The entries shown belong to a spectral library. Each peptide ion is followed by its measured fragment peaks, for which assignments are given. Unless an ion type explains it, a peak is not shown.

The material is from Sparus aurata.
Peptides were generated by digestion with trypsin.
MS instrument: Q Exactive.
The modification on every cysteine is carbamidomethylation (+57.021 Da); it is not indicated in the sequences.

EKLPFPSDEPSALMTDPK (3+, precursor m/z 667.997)
```
147.112 22.0 y1
157.097 8.8 internal PS-CO
167.081 6.2 internal PS-H2O
185.091 12.7 internal PS
213.086 6.7 internal DP
217.133 13.4 internal PF-CO
226.154 13.4 y2-H2O
238.118 6.1 internal PSA-H2O
240.133 16.5 b2-H2O
244.165 100.0 y2
245.128 10.1 internal PF
256.128 8.4 internal PSA
258.144 7.8 b2
282.107 7.7 internal PSD-H2O
300.118 19.4 internal PSD
353.217 10.3 b3-H2O
369.212 8.1 internal PSAL
371.227 17.9 b3
429.160 17.9 internal PSDE
460.238 9.6 y4
480.245 13.0 y9++
544.239 8.3 internal PFPSD
591.278 19.5 y5
597.337 21.2 b5-H2O
615.348 12.1 b5
673.278 5.5 internal PFPSDE
704.357 14.4 y6
775.400 13.0 y7
862.430 18.1 y8
896.445 4.9 b8-H2O
914.460 5.8 b8
959.483 32.6 y9
1025.489 6.4 b9-H2O
1043.500 9.4 b9
```
Match confidence: 99%